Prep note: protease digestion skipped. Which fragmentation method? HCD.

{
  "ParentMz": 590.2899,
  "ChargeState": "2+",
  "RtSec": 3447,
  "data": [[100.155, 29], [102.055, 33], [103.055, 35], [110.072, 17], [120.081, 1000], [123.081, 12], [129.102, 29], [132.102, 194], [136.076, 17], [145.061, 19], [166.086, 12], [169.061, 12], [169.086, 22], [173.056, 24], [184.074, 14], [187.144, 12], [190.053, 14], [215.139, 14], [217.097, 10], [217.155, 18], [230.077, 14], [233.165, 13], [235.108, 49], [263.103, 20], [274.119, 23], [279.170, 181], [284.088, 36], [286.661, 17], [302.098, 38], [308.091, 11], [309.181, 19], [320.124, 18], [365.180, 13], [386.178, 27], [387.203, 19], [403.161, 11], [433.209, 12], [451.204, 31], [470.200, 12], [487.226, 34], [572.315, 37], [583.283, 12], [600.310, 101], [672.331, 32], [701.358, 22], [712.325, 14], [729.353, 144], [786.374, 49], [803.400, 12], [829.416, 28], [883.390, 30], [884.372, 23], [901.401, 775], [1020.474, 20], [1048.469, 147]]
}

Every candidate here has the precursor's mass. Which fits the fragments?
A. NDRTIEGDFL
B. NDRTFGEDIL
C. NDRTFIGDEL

NDRTIEGDFL, option A. How many b and y ions does each candidate match? 12 for A, 5 for B and 5 for C.

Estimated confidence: 0.99
Fragment ions: y1 at 132.102, y2 at 279.170, b2 at 230.077, b3 at 386.178, b4 at 487.226, b5 at 600.310, b6 at 729.353, b6^2 at 365.180, b7 at 786.374, b8 at 901.401, b8^2 at 451.204, b9 at 1048.469, y4-H2O at 433.209, b4-NH3 at 470.200, b5-NH3 at 583.283, b6-NH3 at 712.325, b8-H2O at 883.390, b8-NH3 at 884.372, a5 at 572.315, a6 at 701.358, a9 at 1020.474, int(GD-CO) at 145.061, int(GD) at 173.056, int(TI-CO) at 187.144, int(TI) at 215.139, int(DF-CO) at 235.108, int(DF) at 263.103, int(EGD-H2O) at 284.088, int(EGD) at 302.098, int(GDF) at 320.124, imm. E at 102.055, imm. F at 120.081